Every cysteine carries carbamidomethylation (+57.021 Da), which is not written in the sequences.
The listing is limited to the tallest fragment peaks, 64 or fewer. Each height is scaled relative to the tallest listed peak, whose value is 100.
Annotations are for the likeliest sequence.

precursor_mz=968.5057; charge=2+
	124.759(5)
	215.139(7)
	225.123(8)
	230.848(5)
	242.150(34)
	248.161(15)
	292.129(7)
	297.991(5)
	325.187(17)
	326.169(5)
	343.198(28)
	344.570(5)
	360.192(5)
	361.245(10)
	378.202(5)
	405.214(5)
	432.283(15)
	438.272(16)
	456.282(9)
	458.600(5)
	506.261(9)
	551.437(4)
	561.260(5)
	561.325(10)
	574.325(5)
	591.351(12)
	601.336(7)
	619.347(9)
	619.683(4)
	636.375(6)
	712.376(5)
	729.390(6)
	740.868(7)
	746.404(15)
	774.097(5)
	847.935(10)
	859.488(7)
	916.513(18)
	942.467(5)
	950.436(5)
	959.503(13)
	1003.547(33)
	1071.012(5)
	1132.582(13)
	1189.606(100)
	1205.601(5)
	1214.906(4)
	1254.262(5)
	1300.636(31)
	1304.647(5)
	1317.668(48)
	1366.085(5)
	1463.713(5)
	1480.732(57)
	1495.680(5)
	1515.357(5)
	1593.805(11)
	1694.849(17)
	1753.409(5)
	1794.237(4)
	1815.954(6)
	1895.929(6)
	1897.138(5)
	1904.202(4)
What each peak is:
248.161 → y(2) +TK
361.245 → y(3) +I
432.283 → y(4) +A
561.325 → y(5) +E
746.404 → y(7) +NA
859.488 → y(8) +L
916.513 → y(9) +G
1003.547 → y(10) +S
1132.582 → y(11) +E
1189.606 → y(12) +G
1317.668 → y(13) +Q
1480.732 → y(14) +Y
740.868 → y(14)++
1593.805 → y(15) +L
1694.849 → y(16) +T
847.935 → y(16)++
242.150 → b(2) +LQ
343.198 → b(3) +T
456.282 → b(4) +L
619.347 → b(5) +Y
1304.647 → b(12)
1300.636 → y(13)-NH3
1463.713 → y(14)-NH3
225.123 → b(2)-NH3
325.187 → b(3)-H2O
326.169 → b(3)-NH3
438.272 → b(4)-H2O
601.336 → b(5)-H2O
729.390 → b(6)-H2O
591.351 → a(5)
959.503 → parent-H2O++
215.139 → int(TL)
292.129 → int(YQ)
360.192 → int(TLY-H2O)
378.202 → int(TLY)
405.214 → int(LYQ)
506.261 → int(QTLY)
Hits:
  LQTLYQGESGLNAEAITK: confident
Modifications: none; Monoisotopic mass: 1934.9949 Da; Mass error: +1.0 ppm; Intensity explained: 83%; Bond coverage: 15 of 17; Protein's organism: Dehalococcoides mccartyi; Order taken from the database: L1-Q2, T17-K18

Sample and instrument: The sample was prepared from Dehalococcoides mccartyi CBDB1. Experimental condition: strain: CBDB1; material: cells; medium: carbonate-buffered synthetic medium with acetate, hydrogen and 1,2,3-trichlorobenzene. The proteins had been digested by trypsin.